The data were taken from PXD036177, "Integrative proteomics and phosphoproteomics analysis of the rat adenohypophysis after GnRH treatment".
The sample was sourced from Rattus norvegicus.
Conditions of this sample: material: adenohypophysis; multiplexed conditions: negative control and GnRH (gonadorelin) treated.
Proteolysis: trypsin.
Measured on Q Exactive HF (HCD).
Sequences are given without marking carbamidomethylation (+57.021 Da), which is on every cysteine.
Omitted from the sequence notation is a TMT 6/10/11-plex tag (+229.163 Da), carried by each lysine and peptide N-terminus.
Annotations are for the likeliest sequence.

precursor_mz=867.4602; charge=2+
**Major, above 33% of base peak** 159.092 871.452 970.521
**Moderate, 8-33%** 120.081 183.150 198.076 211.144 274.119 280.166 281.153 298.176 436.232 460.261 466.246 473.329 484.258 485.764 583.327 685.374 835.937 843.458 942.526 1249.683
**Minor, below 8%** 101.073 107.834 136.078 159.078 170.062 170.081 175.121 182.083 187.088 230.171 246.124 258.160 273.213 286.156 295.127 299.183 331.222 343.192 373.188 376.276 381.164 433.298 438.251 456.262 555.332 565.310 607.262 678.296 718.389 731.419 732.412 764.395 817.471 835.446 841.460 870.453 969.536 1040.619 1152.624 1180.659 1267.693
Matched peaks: 182.08 (y(1)), 281.15 (y(2)), 764.40 (y(6)), 331.22 (b(1)), 460.26 (b(2)), 685.37 (b(4)), 871.45 (b(5)), 970.52 (b(6)), 1180.66 (b(8)), 1267.69 (b(9)), 1249.68 (b(9)-H2O), 843.46 (a(5)), 942.53 (a(6)), 183.15 (internal PI-CO), 211.14 (internal PI), 246.12 (internal SW-CO), 258.16 (internal WV-CO), 274.12 (internal SW), 280.17 (internal PIS-H2O), 286.16 (internal WV), 298.18 (internal PIS), 373.19 (internal SWV), 484.26 (internal PISW), 583.33 (internal PISWV), 101.07 (immonium Q), 136.08 (immonium Y), 159.09 (immonium W), 230.17 (whole tag)
ID: TEPQWVPISWVY (confidence 99%)
Formula: C82[13C]4H121N16[15N]O21
Theoretical neutral mass: 1732.9027 Da
Explained intensity: 72%
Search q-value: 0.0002
From protein: Protein associated with LIN7 2, MAGUK p55 family member (Pals2, B5DFE0)
Position in protein: 555-566
Organism: Rattus norvegicus
Order not shown by the fragments: P3-Q4, P7-I8